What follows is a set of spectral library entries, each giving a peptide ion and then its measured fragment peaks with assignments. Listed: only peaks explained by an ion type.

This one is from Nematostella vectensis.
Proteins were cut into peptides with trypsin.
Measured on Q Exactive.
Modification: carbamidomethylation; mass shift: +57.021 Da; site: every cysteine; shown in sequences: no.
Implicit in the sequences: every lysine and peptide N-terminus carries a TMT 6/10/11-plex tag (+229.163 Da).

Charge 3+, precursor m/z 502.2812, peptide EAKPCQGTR
(1229.662; 167) "b(7)"
(1172.634; 301) "b(6)"
(1146.621; 206) "y(8)"
(1044.590; 206) "b(5)"
(1016.591; 93) "a(5)"
(787.505; 540) "b(3)"
(718.326; 232) "y(6)"
(538.294; 99) "y(7)++"
(359.212; 125) "b(1)"
(331.216; 66) "a(1)"
(276.166; 52) "y(2)"
(230.169; 1000) "cleaved tag"
(175.119; 926) "y(1)"
(158.092; 282) "y(1)-NH3"
(112.087; 249) "immonium R-NH3"
(102.055; 81) "immonium E"
(101.071; 67) "immonium Q"
Certainty: confident